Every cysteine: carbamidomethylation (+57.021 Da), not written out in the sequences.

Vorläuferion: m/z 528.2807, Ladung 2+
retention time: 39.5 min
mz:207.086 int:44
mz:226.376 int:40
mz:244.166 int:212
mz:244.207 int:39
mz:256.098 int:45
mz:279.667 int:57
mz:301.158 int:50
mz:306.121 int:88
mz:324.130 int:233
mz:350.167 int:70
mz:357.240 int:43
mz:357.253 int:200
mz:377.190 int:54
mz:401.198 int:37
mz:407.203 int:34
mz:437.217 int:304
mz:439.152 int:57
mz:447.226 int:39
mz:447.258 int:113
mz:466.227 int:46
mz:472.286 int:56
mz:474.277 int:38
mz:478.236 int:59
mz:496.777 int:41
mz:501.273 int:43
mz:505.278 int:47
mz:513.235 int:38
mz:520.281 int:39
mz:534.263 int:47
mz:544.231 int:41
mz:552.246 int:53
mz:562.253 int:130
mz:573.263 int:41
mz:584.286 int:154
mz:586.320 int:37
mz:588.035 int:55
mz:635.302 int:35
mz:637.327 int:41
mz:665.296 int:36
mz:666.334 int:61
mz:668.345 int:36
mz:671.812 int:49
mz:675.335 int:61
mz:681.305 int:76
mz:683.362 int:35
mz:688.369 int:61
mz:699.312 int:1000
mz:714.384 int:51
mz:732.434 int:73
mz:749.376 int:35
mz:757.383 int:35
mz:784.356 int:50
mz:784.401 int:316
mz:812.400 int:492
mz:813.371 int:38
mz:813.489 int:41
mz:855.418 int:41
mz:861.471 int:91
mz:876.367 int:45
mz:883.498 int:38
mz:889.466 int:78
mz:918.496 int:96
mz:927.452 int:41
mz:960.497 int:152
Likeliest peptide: HGEIFDLPK (confidence 99%)
Modified residues: none; Elemental formula: C49H74N12O14; Precursor error: +2.0 ppm; Matched intensity: 57%; Bonds covered: 7 of 8; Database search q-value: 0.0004; Residues whose order the peaks leave open: P8-K9
Peak assignments:
| m/z | ion |
|---|---|
| 244.166 | y2+ |
| 306.121 | b3-H2O+ |
| 324.130 | b3+ |
| 357.253 | y3+ |
| 437.217 | b4+ |
| 447.226 | internal GEIF |
| 584.286 | b5+ |
| 681.305 | b6-H2O+ |
| 699.312 | b6+ |
| 732.434 | y6+ |
| 784.401 | a7+ |
| 812.400 | b7+ |
| 861.471 | y7+ |
| 918.496 | y8+ |

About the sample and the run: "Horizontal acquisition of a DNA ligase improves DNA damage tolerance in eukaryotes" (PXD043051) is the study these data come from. The sample analysed here came from Adineta vaga. Conditions of this sample: material: whole animal soluble protein extract. The sample was digested using trypsin. Measurements were performed with timsTOF Pro as the instrument.